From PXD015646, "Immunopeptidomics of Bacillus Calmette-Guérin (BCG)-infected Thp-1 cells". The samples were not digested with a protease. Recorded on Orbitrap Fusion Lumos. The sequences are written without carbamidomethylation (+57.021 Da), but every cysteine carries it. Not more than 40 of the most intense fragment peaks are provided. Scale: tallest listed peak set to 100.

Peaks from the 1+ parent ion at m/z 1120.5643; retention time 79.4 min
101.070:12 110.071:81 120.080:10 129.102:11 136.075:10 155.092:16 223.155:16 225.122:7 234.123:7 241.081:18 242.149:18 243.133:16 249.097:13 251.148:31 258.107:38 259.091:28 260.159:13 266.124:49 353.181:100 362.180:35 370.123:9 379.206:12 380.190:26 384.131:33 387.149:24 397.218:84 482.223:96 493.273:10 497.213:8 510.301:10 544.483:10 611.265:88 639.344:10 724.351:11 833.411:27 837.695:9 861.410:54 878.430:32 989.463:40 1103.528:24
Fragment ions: {"260.159": "y2", "397.218": "y3", "510.301": "y4", "639.344": "y5", "225.122": "b2", "353.181": "b3", "482.223": "b4", "611.265": "b5", "724.351": "b6", "861.410": "b7", "989.463": "b8", "242.149": "y2-18", "379.206": "y3-18", "493.273": "y4-17", "878.430": "y7-18", "833.411": "a7", "1103.528": "precursor-17", "223.155": "internal LH-28", "241.081": "internal EE-18", "243.133": "internal EL", "251.148": "internal LH", "258.107": "internal QE", "259.091": "internal EE", "266.124": "internal HQ", "362.180": "internal ELH-18", "380.190": "internal ELH", "387.149": "internal QEE", "101.070": "imm. Q", "110.071": "imm. H"}
Proposed peptide: [Gln->pyro-Glu]-QLQEELHQL
Est. probability: 0.99
PTMs: cyclisation to pyroglutamate on the N-terminus; Bonds covered: 7 of 8; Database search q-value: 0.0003; From protein: Thyroid receptor-interacting protein 11 (TRIP11, Q15643); Residues: 1241-1249; Measured neutral mass: 1119.557 Da; Stretches of unproven order: Q1-L2